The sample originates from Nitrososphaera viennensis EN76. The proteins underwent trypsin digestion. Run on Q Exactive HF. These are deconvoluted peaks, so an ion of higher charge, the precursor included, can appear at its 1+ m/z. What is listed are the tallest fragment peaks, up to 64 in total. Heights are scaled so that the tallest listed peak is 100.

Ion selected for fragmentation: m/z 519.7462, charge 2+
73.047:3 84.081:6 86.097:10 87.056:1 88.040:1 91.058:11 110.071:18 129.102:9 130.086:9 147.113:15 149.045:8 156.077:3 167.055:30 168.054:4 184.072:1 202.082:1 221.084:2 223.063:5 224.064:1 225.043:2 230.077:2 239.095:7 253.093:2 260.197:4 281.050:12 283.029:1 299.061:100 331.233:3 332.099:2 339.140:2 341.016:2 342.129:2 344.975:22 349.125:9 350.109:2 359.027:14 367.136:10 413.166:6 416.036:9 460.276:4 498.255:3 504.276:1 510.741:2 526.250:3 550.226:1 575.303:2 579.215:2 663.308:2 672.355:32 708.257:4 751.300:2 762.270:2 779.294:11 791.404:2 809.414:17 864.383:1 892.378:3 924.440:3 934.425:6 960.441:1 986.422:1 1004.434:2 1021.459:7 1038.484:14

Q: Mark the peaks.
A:
147.11	y1
260.20	y2
331.23	y3
460.28	y4
575.30	y5
672.36	y6
809.41	y7
924.44	y8
230.08	b2
367.14	b3
579.22	b5
708.26	b6
779.29	b7
892.38	b8
129.10	y1-H2O
130.09	y1-NH3
791.40	y7-H2O
349.13	b3-H2O
350.11	b3-NH3
762.27	b7-NH3
87.06	a1
202.08	a2
339.14	a3
751.30	a7
864.38	a8
510.74	precursor-H2O++
1038.48	precursor
342.13	PDE internal
413.17	PDEA internal
526.25	PDEAL internal
84.08	imm. K-NH3
86.10	imm. L/I
88.04	imm. D
110.07	imm. H

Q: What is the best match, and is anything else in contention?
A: {"NDHPDEALK": "99%"}

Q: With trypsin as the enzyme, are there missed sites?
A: No.

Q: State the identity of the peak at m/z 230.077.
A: m/z 230.077 is labelled b2, which refers to the first 2 residues (ND), charge 1+.

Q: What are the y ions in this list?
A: y1, y2, y3, y4, y5, y6, y7 and y8.

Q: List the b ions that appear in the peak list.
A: b2, b3, b5, b6, b7 and b8.